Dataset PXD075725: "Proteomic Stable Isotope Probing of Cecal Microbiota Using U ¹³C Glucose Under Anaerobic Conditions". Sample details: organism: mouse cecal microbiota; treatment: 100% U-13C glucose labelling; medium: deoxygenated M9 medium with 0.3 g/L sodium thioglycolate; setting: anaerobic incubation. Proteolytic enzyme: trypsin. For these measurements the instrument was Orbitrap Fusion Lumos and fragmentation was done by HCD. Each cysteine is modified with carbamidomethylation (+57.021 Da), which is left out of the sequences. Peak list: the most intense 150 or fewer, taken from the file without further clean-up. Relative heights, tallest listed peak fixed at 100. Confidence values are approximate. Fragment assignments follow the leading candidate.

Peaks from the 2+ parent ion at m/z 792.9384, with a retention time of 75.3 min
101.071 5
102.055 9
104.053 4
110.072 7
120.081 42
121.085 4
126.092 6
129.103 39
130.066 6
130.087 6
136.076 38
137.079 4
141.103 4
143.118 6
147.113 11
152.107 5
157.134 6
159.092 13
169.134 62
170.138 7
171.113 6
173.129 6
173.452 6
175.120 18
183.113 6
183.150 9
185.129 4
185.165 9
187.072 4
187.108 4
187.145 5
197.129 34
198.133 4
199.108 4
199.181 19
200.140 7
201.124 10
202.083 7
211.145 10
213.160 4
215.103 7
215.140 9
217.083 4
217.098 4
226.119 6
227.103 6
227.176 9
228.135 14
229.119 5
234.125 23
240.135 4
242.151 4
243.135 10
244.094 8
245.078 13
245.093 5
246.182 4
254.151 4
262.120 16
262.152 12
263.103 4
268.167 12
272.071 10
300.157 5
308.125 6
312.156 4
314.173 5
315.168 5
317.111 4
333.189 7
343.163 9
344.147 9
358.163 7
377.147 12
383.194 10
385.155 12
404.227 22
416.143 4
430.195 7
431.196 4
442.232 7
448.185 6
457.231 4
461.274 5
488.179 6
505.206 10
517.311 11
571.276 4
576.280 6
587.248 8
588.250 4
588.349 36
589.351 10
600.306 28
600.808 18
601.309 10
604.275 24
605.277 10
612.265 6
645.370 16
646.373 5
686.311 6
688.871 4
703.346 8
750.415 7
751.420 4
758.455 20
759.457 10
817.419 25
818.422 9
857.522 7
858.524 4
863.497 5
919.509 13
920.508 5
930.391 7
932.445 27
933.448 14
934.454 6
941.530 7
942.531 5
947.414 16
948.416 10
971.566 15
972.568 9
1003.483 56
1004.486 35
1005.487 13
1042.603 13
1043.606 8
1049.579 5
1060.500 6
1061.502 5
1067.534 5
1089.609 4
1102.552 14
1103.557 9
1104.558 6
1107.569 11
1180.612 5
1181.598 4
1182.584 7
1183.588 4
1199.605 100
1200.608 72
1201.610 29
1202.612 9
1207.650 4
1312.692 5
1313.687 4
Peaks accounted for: 175.120 [y1] | 200.140 [a2] | 228.135 [b2] | 262.152 [y2] | 315.168 [b3] | 430.195 [b4] | 588.349 [y5] | 589.351 [y5 isotope] | 645.370 [y6] | 646.373 [y6 isotope] | 758.455 [y7] | 759.457 [y7 isotope] | 857.522 [y8] | 858.524 [y8 isotope] | 971.566 [y9] | 972.568 [y9 isotope] | 1042.603 [y10] | 1043.606 [y10 isotope]
Peptide: INSDLANVLGNLVSR, probable
Modified residues: none; Monoisotopic mass: 1583.8631 Da; Explained intensity: 13%; Observed mass: 1583.862 Da; Order taken from the database: I1-N2, N11-V13
Probably mixed in: NFDAGVVDEIIPVADNDAIAASR (3+), giving 262.120 [b2] | 333.189 [y3] | 377.147 [b3] | 404.227 [y4] | 448.185 [b4] | 505.206 [b5] | 517.311 [y5] | 604.275 [b6] | 703.346 [b7] | 817.419 [y8] | 932.445 [y9] | 947.414 [b9] | 1003.483 [y10] | 1060.500 [b10] | 1102.552 [y11] | 1199.605 [y12] | 1312.692 [y13]